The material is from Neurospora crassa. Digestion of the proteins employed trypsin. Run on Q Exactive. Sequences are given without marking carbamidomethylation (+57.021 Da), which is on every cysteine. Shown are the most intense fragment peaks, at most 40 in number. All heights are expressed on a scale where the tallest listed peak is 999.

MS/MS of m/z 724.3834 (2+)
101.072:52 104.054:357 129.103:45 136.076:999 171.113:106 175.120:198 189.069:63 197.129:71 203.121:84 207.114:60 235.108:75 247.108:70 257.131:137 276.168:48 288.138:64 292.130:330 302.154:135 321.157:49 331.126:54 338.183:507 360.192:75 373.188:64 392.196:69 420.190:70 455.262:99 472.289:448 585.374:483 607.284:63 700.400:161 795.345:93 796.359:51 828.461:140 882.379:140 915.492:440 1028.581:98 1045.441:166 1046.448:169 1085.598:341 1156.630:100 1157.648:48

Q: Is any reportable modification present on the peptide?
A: No.

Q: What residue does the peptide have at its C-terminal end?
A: It is arginine (R).

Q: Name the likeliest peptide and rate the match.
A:
- GAYAGLSQDLPVTR 99%

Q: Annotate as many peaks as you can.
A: 101.072 -> a2 | 136.076 -> imm Y | 171.113 -> int. GL | 175.120 -> y1 | 197.129 -> int. PV | 207.114 -> int. AY-28 | 235.108 -> int. AY | 276.168 -> y2 | 292.130 -> b3 | 331.126 -> int. SQD | 392.196 -> a5 | 420.190 -> b5 | 455.262 -> y4-17 | 472.289 -> y4 | 585.374 -> y5 | 700.400 -> y6 | 828.461 -> y7 | 915.492 -> y8 | 1028.581 -> y9 | 1085.598 -> y10 | 1156.630 -> y11

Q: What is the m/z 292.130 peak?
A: The ion b3 gives the peak at m/z 292.130; it corresponds to the first 3 residues (GAY), charge 1+.

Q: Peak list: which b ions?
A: b3 and b5.